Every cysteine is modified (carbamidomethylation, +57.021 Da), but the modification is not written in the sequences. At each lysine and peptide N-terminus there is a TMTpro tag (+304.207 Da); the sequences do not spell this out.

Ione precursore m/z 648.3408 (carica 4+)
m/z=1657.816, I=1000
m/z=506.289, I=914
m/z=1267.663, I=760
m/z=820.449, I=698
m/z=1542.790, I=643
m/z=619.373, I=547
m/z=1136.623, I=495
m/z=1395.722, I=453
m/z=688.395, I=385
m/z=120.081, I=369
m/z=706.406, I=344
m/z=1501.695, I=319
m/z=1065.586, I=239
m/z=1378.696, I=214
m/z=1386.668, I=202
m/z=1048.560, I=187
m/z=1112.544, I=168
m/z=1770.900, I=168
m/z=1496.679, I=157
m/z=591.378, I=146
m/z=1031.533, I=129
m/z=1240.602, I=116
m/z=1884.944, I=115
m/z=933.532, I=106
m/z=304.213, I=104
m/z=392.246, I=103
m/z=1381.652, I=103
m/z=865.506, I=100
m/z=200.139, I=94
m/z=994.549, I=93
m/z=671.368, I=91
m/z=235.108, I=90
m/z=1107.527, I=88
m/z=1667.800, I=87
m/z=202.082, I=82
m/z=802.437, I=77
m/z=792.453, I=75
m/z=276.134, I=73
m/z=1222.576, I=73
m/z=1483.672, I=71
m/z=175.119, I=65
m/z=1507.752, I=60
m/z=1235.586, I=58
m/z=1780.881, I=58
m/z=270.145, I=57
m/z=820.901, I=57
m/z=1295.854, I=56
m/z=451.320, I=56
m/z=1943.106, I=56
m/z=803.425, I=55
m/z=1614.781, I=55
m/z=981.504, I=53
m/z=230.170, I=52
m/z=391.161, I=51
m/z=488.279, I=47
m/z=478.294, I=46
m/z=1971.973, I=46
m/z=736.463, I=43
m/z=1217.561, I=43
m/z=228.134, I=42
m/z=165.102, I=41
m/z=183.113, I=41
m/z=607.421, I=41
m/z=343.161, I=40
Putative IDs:
  SNLSNIDFQMAAEEEKR (prob. 99%)
PTMs: only the fixed ones
Chemical formula: C98[13C]14H182N26[15N]4O37S
Calculated monoisotopic mass: 2589.3354 Da
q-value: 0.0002
Organism: Rattus norvegicus
Observed mass: 2589.334 Da
Assigned peaks: 120.081: Imm-F, 175.119: y1, 200.139: NL-CO internal, 202.082: SN internal, 228.134: NL internal, 276.134: FQ internal, 304.213: y2^2+, 343.161: NID internal, 391.161: DFQ internal, 392.246: b1, 478.294: a2, 488.279: b2-H2O, 506.289: b2, 591.378: a3, 607.421: y2, 619.373: b3, 688.395: b4-H2O, 706.406: b4, 736.463: y3, 792.453: a5, 802.437: b5-H2O, 803.425: b5-NH3, 820.449: b5, 820.901: y11-NH3^2+, 865.506: y4, 933.532: b6, 994.549: y5, 1031.533: b7-NH3, 1048.560: b7, 1065.586: y6, 1136.623: y7, 1267.663: y8, 1378.696: y9-NH3, 1395.722: y9, 1507.752: b11-H2O, 1542.790: y10, 1657.816: y11, 1770.900: y12, 1884.944: y13, 1971.973: y14

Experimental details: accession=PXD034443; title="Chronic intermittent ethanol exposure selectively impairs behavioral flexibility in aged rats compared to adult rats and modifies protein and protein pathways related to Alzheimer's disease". Sample organism: Rattus norvegicus. Sample conditions: material: hippocampus; time: young adult (8 weeks old at start); tmt mix: ethanol gavage and water gavage rats; fraction: 22. Enzyme: trypsin. Run on Q Exactive HF.